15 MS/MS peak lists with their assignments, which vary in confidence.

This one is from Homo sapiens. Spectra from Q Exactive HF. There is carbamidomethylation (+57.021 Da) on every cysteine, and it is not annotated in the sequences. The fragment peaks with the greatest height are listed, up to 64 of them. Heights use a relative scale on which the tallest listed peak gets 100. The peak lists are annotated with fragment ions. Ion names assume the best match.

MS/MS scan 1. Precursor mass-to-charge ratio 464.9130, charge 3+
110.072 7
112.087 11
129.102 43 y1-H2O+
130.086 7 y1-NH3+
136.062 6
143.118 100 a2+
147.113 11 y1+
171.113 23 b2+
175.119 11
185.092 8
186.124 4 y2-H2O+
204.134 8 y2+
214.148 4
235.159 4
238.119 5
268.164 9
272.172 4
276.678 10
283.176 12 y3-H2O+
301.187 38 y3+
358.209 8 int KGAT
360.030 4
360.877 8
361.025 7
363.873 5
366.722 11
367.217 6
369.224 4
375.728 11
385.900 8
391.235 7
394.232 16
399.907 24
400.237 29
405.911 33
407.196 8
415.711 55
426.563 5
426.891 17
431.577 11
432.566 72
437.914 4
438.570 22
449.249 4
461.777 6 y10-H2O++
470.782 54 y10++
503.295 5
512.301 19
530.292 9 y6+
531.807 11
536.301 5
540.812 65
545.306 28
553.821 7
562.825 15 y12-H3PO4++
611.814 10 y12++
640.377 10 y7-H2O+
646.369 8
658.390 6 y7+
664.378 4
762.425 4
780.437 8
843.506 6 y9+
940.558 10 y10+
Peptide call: AVTT[Phospho]PGKKGATPGK (95%)
Modifications: phosphorylation on T4 | Organism: Homo sapiens | Neutral mass: 1391.717 Da

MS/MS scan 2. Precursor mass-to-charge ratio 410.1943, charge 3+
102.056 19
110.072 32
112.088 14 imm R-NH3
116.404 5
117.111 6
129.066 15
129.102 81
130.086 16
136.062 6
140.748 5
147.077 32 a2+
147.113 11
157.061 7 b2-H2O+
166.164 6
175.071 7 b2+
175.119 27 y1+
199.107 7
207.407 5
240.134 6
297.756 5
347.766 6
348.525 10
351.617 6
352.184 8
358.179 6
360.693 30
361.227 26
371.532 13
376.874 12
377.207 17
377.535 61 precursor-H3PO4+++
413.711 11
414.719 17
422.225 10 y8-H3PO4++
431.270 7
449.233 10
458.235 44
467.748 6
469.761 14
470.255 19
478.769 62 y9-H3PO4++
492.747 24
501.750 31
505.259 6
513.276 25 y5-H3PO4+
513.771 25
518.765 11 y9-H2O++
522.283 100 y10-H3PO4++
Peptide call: SSLSSRGT[Phospho]PTR (60%); or SSLSSRGTPT[Phospho]R (25%); or SSLS[Phospho]SRGTPTR (10%)
These differ only in where the modification sits.
Organism: Homo sapiens | Neutral mass: 1227.561 Da

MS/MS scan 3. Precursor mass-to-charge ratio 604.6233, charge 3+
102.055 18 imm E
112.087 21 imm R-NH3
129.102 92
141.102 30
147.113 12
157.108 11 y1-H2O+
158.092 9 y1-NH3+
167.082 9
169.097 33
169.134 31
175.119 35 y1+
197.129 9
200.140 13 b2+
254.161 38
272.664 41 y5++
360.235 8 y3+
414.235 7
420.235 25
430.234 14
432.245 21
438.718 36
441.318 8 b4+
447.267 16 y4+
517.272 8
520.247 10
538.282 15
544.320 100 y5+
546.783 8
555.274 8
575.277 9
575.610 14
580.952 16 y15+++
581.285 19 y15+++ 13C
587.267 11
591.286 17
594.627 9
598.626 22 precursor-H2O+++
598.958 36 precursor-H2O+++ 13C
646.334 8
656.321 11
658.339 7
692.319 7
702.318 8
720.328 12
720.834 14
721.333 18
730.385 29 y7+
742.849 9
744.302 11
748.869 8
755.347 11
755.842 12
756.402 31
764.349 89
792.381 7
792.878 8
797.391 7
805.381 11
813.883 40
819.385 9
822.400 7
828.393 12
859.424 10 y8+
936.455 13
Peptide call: AKKLT[Phospho]SDEEGEPSGKR (55%); or AKKLTS[Phospho]DEEGEPSGKR (45%)
These differ only in where the modification sits.
Organism: Homo sapiens | Neutral mass: 1810.848 Da

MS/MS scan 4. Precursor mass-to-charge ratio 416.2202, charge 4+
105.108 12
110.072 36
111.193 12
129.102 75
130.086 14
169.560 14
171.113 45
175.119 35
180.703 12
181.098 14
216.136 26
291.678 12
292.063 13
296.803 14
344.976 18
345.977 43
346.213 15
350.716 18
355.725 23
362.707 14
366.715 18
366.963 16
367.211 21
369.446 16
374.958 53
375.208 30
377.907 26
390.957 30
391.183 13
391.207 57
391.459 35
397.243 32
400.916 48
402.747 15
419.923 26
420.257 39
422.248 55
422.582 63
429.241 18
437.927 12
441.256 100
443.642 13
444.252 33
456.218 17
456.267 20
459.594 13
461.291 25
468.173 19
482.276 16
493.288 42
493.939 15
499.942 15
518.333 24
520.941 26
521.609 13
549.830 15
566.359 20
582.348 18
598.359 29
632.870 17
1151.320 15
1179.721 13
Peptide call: unidentified
Neutral mass: 1660.852 Da

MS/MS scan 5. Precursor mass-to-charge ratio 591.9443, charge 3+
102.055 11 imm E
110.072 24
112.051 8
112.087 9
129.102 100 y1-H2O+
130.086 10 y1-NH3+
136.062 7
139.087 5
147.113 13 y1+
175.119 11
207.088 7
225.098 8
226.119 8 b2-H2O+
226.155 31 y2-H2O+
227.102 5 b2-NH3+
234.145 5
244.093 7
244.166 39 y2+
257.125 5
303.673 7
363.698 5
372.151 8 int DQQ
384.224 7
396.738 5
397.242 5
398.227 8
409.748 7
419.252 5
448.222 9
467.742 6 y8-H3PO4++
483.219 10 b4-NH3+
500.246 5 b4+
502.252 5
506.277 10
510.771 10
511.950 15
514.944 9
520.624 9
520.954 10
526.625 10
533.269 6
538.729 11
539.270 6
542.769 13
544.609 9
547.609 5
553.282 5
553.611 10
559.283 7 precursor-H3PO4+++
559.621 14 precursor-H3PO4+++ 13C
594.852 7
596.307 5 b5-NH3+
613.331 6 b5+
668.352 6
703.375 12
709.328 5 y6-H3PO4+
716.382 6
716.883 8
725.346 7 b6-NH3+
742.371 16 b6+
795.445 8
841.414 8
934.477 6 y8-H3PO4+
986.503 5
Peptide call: KDQQLEPKKS[Phospho]TS[Phospho]PK (55%); or KDQQLEPKKST[Phospho]S[Phospho]PK (30%); or KDQQLEPKKS[Phospho]T[Phospho]SPK (10%)
These differ only in where the modification sits.
Organism: Homo sapiens | Neutral mass: 1772.811 Da

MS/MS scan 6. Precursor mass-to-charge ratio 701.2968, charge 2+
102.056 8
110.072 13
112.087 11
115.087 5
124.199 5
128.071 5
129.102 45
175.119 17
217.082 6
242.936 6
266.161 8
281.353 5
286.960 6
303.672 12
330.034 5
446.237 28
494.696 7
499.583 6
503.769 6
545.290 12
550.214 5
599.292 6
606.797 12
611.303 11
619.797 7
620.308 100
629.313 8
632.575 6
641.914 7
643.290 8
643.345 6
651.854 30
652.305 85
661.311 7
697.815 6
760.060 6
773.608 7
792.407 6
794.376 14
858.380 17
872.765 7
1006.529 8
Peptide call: no peptide assigned
Neutral mass: 1400.579 Da

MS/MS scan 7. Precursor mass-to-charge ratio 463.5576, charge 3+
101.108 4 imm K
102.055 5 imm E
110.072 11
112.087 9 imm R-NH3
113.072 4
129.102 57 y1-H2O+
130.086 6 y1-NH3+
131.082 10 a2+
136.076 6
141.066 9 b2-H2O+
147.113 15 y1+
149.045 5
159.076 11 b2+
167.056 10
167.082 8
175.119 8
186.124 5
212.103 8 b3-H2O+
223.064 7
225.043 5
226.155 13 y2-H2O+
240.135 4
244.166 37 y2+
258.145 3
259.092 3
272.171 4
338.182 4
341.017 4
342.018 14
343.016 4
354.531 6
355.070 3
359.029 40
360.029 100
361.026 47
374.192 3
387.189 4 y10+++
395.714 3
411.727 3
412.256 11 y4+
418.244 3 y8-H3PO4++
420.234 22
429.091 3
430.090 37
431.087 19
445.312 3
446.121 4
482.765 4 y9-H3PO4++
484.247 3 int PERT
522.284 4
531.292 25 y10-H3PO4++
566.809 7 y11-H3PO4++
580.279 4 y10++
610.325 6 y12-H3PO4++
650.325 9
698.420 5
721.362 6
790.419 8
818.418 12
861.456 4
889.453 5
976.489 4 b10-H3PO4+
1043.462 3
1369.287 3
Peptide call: ASAPERTPS[Phospho]PAPK (60%); or ASAPERT[Phospho]PSPAPK (40%)
These differ only in where the modification sits.
Organism: Homo sapiens | Neutral mass: 1387.651 Da

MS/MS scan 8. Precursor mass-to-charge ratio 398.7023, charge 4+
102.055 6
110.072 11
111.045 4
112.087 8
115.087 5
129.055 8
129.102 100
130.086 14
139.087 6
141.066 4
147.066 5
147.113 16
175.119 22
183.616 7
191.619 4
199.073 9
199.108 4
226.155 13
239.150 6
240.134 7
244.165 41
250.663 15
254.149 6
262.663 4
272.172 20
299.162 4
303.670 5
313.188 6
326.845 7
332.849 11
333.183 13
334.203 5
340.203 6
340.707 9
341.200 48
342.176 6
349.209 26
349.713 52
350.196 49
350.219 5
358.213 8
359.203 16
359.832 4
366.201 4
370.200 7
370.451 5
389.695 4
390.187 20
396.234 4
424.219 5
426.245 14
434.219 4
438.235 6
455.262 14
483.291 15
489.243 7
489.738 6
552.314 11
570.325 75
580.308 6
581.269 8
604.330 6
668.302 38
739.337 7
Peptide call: no reliable match
Neutral mass: 1590.780 Da

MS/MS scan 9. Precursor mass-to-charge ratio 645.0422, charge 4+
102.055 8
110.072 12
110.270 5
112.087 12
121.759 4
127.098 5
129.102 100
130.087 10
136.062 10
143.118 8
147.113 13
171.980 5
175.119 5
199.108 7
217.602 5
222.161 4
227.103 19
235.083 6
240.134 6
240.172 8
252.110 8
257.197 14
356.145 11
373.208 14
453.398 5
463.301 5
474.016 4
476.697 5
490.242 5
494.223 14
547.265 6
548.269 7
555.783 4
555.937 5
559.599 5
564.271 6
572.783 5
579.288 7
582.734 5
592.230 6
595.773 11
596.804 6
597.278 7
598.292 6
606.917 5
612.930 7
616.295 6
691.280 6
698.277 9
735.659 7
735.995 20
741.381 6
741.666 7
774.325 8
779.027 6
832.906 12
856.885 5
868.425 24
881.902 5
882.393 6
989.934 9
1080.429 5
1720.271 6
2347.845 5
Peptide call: unidentified
Neutral mass: 2576.140 Da

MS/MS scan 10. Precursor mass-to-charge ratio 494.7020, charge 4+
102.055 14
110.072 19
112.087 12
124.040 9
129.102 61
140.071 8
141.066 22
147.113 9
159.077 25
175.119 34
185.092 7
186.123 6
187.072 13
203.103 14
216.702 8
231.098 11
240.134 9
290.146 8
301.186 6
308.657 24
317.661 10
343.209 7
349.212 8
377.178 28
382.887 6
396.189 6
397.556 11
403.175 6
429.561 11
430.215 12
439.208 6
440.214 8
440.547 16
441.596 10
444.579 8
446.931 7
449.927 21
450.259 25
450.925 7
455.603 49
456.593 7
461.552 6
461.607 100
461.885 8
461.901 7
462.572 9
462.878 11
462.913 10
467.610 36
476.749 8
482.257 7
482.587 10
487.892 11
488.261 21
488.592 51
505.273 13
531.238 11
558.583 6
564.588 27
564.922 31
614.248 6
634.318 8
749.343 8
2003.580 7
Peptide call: no reliable match
Neutral mass: 1974.779 Da

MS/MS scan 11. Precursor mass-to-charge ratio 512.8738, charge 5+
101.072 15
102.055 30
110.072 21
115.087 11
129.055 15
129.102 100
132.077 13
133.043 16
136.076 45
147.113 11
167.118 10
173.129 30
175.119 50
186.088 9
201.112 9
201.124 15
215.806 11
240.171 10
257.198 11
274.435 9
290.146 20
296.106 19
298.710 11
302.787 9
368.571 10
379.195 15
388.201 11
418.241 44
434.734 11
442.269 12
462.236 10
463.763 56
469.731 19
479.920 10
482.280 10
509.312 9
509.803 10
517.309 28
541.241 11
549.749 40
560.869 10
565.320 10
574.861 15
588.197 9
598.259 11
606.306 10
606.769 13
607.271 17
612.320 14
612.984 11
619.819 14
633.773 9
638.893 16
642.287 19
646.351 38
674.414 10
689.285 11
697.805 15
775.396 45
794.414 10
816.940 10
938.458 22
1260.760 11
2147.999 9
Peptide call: unassigned
Neutral mass: 2559.333 Da

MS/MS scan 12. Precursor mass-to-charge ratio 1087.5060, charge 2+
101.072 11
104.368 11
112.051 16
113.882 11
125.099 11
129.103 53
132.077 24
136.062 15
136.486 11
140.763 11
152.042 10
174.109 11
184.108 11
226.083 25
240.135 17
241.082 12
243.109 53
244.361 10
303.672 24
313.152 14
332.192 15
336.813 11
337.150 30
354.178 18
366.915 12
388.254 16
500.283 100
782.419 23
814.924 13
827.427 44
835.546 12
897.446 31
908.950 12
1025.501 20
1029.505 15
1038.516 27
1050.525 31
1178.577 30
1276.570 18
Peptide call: not identified
Neutral mass: 2172.997 Da

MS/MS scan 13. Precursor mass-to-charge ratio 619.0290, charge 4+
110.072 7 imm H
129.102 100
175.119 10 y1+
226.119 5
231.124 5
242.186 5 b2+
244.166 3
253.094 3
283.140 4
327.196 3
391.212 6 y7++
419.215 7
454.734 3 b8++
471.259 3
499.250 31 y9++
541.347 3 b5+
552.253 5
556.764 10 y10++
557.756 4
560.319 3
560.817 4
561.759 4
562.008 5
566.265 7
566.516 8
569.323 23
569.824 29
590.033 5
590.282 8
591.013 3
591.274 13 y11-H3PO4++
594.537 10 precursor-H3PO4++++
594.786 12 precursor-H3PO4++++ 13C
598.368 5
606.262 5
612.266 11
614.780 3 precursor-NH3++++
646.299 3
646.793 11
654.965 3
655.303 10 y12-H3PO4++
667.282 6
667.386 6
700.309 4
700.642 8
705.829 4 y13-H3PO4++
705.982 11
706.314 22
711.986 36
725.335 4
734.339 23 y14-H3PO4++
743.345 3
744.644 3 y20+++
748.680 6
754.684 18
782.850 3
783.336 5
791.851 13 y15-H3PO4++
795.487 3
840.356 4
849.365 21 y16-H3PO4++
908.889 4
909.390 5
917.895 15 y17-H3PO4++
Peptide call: LKGNKHDDGTQS[Phospho]DSENAGAHRR (95%)
Modifications: phosphorylation on S12 | Organism: Homo sapiens | Neutral mass: 2472.087 Da

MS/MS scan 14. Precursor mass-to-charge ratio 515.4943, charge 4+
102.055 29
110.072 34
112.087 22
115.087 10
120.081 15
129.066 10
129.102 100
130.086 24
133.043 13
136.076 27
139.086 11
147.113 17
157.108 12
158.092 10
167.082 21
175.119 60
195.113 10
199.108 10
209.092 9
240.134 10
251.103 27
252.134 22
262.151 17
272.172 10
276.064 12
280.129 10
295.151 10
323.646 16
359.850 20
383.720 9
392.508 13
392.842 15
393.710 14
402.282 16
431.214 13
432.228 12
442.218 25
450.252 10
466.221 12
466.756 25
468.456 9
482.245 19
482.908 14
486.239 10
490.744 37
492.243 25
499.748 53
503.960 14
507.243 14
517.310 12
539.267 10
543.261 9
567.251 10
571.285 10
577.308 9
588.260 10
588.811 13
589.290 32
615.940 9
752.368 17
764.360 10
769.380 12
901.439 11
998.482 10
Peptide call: no peptide assigned
Neutral mass: 2057.948 Da

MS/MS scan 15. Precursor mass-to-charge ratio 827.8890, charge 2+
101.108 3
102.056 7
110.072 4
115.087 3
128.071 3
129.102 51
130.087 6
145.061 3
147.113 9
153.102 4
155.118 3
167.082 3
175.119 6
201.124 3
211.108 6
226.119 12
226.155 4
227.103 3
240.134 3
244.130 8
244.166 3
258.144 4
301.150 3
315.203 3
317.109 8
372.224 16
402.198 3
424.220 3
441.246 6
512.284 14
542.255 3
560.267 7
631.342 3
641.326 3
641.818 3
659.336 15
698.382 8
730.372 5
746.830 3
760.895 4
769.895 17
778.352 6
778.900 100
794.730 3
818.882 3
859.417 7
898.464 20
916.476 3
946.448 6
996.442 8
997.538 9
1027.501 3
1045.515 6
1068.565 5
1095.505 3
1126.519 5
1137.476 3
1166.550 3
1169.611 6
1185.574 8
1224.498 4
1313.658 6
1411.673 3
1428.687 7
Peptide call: not identified
Neutral mass: 1653.763 Da